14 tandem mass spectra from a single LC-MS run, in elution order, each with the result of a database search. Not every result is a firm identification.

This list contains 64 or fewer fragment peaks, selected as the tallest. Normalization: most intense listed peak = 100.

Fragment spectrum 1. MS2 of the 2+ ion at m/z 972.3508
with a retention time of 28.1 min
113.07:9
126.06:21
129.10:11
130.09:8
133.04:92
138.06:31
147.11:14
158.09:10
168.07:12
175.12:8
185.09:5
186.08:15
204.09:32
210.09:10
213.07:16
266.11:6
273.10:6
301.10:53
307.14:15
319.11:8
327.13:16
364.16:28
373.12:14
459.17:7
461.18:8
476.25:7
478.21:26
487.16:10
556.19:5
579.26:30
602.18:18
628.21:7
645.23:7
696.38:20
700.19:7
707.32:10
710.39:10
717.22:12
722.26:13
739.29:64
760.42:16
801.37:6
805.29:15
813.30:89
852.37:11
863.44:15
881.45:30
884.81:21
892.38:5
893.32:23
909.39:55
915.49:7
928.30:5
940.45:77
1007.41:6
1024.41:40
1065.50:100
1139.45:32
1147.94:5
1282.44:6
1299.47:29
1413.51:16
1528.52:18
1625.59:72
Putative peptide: ASC[Carbamidomethyl]PDNC[Carbamidomethyl]DDGLC[Carbamidomethyl]TNGC[Carbamidomethyl]K
Chance of being right: 99%
Modified residues: carbamidomethylation on C3, carbamidomethylation on C7, carbamidomethylation on C12 and carbamidomethylation on C16
Chemical formula: C71H114N24O32S4
Error: -2.2 ppm
Share of listed intensity explained: 59%
Residues the ladder does not order: A1-S2, P4-D5
Peak annotations:
129.10 y(1)-H2O+
130.09 y(1)-NH3+
133.04 imm. C(cam)
147.11 y(1)+
301.10 b(3)-H2O+
307.14 y(2)+
319.11 b(3)+
364.16 y(3)+
373.12 int. C[Carbamidomethyl]PD
461.18 y(4)-NH3+
478.21 y(4)+
487.16 int. C[Carbamidomethyl]PDN
579.26 y(5)+
602.18 int. PDNC[Carbamidomethyl]D
645.23 b(6)+
717.22 int. PDNC[Carbamidomethyl]DD
722.26 y(6)-NH3+
739.29 y(6)+
813.30 y(14)++
852.37 y(7)+
884.81 y(15)-NH3++
893.32 y(15)++
909.39 y(8)+
1024.41 y(9)+
1139.45 y(10)+
1282.44 y(11)-NH3+
1299.47 y(11)+
1413.51 y(12)+
1625.59 y(14)+

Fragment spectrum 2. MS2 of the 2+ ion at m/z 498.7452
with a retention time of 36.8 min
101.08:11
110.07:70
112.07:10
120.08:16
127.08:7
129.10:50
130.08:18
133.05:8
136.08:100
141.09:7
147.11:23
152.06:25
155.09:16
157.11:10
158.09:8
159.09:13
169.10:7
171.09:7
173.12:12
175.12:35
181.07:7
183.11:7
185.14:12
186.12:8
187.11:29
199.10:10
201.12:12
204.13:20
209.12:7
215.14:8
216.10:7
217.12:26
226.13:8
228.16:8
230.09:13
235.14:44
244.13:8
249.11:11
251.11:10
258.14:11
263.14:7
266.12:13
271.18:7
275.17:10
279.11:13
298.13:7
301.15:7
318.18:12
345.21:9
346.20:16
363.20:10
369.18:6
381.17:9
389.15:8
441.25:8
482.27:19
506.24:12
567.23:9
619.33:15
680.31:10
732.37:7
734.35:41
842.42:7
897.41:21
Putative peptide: VYDLC[Carbamidomethyl]AQK
Chance of being right: 90%
Modified residues: carbamidomethylation on C5
Chemical formula: C43H69N11O14S
Error: +1.2 ppm
Share of listed intensity explained: 26%
Residues the ladder does not order: C5-K8
Peak annotations:
136.08 imm. Y
235.14 a(2)+
258.14 y(2)-NH3+
263.14 b(2)+
389.15 int. DLC[Carbamidomethyl]
506.24 y(4)+
619.33 y(5)+
734.35 y(6)+
897.41 y(7)+

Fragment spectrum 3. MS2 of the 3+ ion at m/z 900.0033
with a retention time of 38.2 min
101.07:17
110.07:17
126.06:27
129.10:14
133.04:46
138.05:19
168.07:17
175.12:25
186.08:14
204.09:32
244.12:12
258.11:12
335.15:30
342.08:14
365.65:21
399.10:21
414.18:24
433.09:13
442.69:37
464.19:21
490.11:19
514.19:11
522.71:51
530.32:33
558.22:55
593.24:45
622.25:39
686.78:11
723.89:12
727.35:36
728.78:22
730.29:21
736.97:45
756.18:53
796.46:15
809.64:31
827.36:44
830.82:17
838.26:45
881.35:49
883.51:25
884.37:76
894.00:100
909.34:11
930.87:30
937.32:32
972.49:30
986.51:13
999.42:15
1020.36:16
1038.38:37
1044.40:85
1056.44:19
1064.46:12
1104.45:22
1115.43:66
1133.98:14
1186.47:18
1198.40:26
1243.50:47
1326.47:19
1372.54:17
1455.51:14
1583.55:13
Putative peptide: C[Pyro-carbamidomethyl]EC[Carbamidomethyl]GPGGHVTC[Carbamidomethyl]QEGAAC[Carbamidomethyl]GPHEEC[Carbamidomethyl]R
Chance of being right: 75%
Peak annotations:
110.07 imm. H
133.04 imm. C(cam)
175.12 y(1)+
258.11 int. QE
335.15 y(2)+
365.65 y(5)++
414.18 y(6)++
433.09 b(3)+
442.69 y(7)++
464.19 y(3)+
490.11 b(4)+
514.19 y(8)-NH3++
522.71 y(8)++
558.22 y(9)++
593.24 y(4)+
622.25 y(11)++
686.78 y(12)++
730.29 y(5)+
827.36 y(6)+
830.82 y(14)++
838.26 b(8)+
881.35 y(15)++
884.37 y(7)+
894.00 parent-H2O+++
909.34 a(9)+
930.87 y(16)++
937.32 b(9)+
999.42 y(17)++
1020.36 b(10)-H2O+
1038.38 b(10)+
1044.40 y(8)+
1056.44 y(19)++
1115.43 y(9)+
1186.47 y(10)+
1198.40 b(11)+
1243.50 y(11)+
1326.47 b(12)+
1372.54 y(12)+
1455.51 b(13)+
1583.55 b(15)+

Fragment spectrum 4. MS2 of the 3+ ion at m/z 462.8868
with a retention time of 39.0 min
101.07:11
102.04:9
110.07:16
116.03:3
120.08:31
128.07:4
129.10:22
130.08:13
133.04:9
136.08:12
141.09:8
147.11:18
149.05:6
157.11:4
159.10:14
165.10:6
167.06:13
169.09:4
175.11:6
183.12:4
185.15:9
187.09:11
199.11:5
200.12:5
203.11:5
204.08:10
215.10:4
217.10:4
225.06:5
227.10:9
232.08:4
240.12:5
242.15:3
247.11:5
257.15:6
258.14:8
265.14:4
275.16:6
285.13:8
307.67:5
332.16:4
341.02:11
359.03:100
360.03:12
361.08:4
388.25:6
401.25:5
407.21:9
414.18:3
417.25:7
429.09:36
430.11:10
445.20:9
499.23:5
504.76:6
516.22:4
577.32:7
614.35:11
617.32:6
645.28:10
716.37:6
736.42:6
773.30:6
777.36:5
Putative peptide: not identified

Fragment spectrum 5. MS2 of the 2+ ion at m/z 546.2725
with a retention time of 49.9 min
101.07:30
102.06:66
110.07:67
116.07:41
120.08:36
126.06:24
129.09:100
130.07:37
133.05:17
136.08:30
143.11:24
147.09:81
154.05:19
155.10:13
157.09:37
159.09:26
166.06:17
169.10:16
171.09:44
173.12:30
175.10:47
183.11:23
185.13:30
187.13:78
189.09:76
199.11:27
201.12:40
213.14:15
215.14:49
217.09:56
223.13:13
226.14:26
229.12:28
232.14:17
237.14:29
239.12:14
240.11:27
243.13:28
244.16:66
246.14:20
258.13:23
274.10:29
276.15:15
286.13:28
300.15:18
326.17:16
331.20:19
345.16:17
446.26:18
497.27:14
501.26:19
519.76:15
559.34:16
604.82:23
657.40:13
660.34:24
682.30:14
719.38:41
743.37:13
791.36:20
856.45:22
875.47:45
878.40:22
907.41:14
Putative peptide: SEGVC[Carbamidomethyl]LAVEK
Chance of being right: 90%
Modified residues: carbamidomethylation on C5
Chemical formula: C45H78N12O17S
Error: -2.2 ppm
Share of listed intensity explained: 14%
Residues the ladder does not order: S1-E2, C5-L6, A7-K10
Peak annotations:
102.06 imm. E
189.09 a(2)+
274.10 b(3)+
446.26 y(4)+
719.38 y(6)+
875.47 y(8)+

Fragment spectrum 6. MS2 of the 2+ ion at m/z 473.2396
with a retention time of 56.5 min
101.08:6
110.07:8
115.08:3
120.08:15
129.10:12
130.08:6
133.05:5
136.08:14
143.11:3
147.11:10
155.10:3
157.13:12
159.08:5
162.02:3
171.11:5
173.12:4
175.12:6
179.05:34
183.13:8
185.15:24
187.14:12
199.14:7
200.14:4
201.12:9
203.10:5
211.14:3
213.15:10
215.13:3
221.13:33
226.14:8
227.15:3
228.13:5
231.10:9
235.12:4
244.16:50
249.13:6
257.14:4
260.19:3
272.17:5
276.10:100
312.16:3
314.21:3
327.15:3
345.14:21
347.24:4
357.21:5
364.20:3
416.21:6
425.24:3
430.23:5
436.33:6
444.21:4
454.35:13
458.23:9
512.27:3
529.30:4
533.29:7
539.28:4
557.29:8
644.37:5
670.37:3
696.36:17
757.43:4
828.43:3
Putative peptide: IVTENIPC[Carbamidomethyl]
Chance of being right: 95%
Modified residues: carbamidomethylation on C8
Chemical formula: C40H68N10O14S
Error: +1.0 ppm
Share of listed intensity explained: 31%
Residues the ladder does not order: I1-T3, E4-N5
Peak annotations:
179.05 y(1)+
276.10 y(2)+
314.21 b(3)+
345.14 int. TEN
425.24 b(4)-H2O+
444.21 int. VTEN
458.23 int. TENI
539.28 b(5)-H2O+
557.29 b(5)+
670.37 b(6)+

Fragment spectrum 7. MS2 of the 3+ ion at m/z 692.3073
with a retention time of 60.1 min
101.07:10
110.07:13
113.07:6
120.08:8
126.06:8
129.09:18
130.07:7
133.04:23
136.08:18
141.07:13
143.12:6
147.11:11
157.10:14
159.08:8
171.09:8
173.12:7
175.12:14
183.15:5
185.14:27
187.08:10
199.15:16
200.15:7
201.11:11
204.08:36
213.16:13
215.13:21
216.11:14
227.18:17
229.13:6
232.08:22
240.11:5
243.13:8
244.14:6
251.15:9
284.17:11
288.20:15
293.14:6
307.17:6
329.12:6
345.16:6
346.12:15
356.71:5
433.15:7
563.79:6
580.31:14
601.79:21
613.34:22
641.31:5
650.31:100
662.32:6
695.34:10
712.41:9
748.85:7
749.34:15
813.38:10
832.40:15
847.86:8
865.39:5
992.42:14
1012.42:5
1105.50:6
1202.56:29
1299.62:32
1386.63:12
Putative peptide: C[Carbamidomethyl]ANSQQSPPLC[Carbamidomethyl]HDYELR
Chance of being right: 99%
Modified residues: carbamidomethylation on C1 and carbamidomethylation on C11
Chemical formula: C85H131N27O30S2
Error: +0.2 ppm
Share of listed intensity explained: 52%
Residues the ladder does not order: C1-A2, Q5-S7, P9-L10, Y14-E15
Peak annotations:
101.07 imm. Q
110.07 imm. H
133.04 a(1)+
136.08 imm. Y
175.12 y(1)+
204.08 a(2)+
232.08 b(2)+
288.20 y(2)+
346.12 b(3)+
433.15 b(4)+
580.31 y(4)+
601.79 y(9)++
641.31 y(10)-H2O++
650.31 y(10)++
695.34 y(5)+
748.85 y(12)-H2O++
749.34 y(12)-NH3++
813.38 y(13)-NH3++
832.40 y(6)+
992.42 y(7)+
1202.56 y(9)+
1299.62 y(10)+

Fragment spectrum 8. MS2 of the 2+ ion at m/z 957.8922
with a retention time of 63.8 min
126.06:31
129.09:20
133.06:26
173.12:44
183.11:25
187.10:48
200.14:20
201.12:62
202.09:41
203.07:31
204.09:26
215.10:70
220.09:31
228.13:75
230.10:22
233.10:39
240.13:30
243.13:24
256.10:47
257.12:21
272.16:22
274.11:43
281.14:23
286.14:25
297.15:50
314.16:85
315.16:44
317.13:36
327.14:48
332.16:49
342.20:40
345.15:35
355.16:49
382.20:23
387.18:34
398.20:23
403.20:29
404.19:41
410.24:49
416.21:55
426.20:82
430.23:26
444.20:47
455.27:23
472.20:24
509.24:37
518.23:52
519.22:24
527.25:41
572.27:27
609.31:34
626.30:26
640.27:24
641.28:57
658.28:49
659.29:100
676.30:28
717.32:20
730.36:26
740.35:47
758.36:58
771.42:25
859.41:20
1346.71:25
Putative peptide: LSDAGQYLC[Carbamidomethyl]QAGDDSNSN
Chance of being right: 60%
Peak annotations:
183.11 b(2)-H2O+
201.12 b(2)+
202.09 y(2)-H2O+
203.07 y(2)-NH3+
220.09 y(2)+
416.21 a(5)+
426.20 b(5)-H2O+
444.20 b(5)+
572.27 b(6)+
717.32 b(7)-H2O+

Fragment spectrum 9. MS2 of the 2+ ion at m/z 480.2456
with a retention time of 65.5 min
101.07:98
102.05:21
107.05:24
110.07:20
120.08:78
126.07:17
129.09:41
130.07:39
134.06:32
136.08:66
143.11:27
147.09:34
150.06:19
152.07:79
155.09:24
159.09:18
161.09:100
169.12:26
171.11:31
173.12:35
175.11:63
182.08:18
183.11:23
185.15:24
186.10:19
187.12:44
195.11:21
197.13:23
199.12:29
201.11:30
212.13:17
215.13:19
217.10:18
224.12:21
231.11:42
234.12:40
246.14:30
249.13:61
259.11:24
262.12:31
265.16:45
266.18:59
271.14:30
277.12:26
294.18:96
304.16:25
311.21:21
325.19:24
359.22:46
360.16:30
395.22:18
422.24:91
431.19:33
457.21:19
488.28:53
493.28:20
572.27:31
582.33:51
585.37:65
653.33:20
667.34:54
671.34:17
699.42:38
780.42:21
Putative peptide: EFTPPVQAA
Chance of being right: 90%
Modified residues: none
Chemical formula: C44H66N10O14
Error: +0.7 ppm
Share of listed intensity explained: 23%
Residues the ladder does not order: E1-T3
Peak annotations:
101.07 imm. Q
102.05 a(1)+
120.08 imm. F
161.09 y(2)+
249.13 a(2)+
259.11 b(2)-H2O+
271.14 y(3)-H2O+
457.21 b(4)-H2O+
572.27 b(5)+
582.33 y(6)+
653.33 b(6)-H2O+
671.34 b(6)+

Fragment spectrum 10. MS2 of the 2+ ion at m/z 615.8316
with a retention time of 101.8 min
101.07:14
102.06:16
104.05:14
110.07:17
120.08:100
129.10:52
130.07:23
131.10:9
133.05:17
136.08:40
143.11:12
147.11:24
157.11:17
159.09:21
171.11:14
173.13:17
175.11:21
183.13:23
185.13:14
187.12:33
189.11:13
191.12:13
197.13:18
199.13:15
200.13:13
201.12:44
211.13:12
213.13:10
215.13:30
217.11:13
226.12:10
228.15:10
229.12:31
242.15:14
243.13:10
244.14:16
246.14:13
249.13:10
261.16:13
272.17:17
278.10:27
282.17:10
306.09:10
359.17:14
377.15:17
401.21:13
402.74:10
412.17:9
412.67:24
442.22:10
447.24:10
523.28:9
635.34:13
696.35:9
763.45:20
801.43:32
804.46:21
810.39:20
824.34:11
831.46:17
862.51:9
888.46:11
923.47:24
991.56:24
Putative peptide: LDLSPWASVKN picked at isotope +1
Chance of being right: 55%
Peak annotations:
159.09 imm. W
261.16 y(2)+
401.21 y(7)++
801.43 y(7)+
888.46 y(8)+

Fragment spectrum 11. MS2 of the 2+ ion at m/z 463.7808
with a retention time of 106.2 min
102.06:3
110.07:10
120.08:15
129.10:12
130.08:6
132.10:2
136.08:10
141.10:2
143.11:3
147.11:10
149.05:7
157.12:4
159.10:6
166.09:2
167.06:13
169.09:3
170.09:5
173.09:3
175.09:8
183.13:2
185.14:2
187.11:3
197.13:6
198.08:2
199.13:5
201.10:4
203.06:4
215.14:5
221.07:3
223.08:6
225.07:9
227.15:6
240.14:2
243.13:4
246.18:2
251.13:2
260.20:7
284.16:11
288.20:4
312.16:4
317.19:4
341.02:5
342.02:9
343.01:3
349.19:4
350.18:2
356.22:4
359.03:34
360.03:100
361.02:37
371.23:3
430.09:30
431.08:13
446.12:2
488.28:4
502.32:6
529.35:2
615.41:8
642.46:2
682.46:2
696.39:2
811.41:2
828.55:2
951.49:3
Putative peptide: none found

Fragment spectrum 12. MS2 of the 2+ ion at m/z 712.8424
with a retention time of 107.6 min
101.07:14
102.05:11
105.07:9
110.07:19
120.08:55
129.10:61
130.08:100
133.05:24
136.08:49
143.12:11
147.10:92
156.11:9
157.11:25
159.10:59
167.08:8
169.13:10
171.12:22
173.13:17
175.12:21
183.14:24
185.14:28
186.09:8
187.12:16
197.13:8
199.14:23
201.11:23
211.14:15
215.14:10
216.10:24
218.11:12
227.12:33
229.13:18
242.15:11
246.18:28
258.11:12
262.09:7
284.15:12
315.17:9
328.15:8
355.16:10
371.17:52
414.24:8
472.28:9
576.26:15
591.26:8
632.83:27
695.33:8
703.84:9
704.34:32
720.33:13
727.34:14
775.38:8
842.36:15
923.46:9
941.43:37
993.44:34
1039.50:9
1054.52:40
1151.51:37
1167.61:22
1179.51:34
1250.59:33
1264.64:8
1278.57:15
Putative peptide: C[Carbamidomethyl]PLLVDSEGWVK, carrying a sodium ion in place of a proton (+21.982 Da) at an undetermined site
Chance of being right: 90%
Peak annotations:
246.18 y(2)+
355.16 y(6)-H2O++
371.17 b(3)+
632.83 y(11)++
703.84 parent-H2O++
704.34 parent-NH3++
727.34 y(6)+
842.36 y(7)+
941.43 y(8)+
993.44 b(9)+
1054.52 y(9)+
1151.51 a(10)+
1167.61 y(10)+
1179.51 b(10)+
1250.59 a(11)+
1264.64 y(11)+
1278.57 b(11)+

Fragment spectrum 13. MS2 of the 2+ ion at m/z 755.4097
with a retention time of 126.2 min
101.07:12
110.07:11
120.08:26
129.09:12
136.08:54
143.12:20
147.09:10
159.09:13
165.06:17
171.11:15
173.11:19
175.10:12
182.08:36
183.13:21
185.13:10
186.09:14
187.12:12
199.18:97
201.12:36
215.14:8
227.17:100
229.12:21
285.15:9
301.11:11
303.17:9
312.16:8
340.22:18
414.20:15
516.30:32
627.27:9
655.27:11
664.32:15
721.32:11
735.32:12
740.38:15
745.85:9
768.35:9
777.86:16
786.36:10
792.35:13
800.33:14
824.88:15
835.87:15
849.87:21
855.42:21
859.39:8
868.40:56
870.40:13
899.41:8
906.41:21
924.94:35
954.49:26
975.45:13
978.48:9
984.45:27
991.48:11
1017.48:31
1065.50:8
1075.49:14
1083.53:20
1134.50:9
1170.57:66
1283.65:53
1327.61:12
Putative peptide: LLLSEVDSHPLSSL
Chance of being right: 99%
Modified residues: none
Chemical formula: C67H112N16O23
Error: -2.5 ppm
Share of listed intensity explained: 36%
Residues the ladder does not order: S8-H9, P10-L14
Peak annotations:
110.07 imm. H
199.18 a(2)+
201.12 y(2)-H2O+
227.17 b(2)+
516.30 y(5)+
740.38 y(7)+
855.42 y(8)+
954.49 y(9)+
1065.50 y(10)-H2O+
1083.53 y(10)+
1170.57 y(11)+
1283.65 y(12)+

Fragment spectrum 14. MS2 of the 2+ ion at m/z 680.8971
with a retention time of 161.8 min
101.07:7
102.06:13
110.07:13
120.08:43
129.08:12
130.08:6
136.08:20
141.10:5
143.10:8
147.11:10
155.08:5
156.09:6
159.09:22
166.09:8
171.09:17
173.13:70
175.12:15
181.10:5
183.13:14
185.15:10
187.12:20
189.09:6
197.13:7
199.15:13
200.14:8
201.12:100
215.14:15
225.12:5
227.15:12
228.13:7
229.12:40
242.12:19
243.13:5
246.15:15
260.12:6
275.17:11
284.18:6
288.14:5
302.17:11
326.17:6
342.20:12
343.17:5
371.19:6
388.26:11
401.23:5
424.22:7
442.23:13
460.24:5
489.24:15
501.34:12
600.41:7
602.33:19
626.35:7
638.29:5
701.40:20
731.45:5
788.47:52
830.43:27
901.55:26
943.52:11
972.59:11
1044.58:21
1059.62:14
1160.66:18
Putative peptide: SITSALGMVLLGAK
Chance of being right: 99%
Modified residues: none
Chemical formula: C60H109N15O18S
Error: +0.1 ppm
Share of listed intensity explained: 41%
Residues the ladder does not order: S1-I2, G12-A13
Peak annotations:
147.11 y(1)+
173.13 a(2)+
201.12 b(2)+
260.12 int. TSA
275.17 y(3)+
288.14 int. GMV
302.17 b(3)+
371.19 b(4)-H2O+
388.26 y(4)+
442.23 b(5)-H2O+
460.24 b(5)+
501.34 y(5)+
600.41 y(6)+
731.45 y(7)+
788.47 y(8)+
901.55 y(9)+
972.59 y(10)+
1059.62 y(11)+
1160.66 y(12)+

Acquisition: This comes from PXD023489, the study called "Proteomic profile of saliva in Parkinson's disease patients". Material from Homo sapiens was analysed. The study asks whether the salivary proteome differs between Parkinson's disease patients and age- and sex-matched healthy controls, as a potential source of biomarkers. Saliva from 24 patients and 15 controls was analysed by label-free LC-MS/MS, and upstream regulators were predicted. Recorded for this sample: material: saliva. Cleavage enzyme: trypsin. The measurements were made on Q Exactive.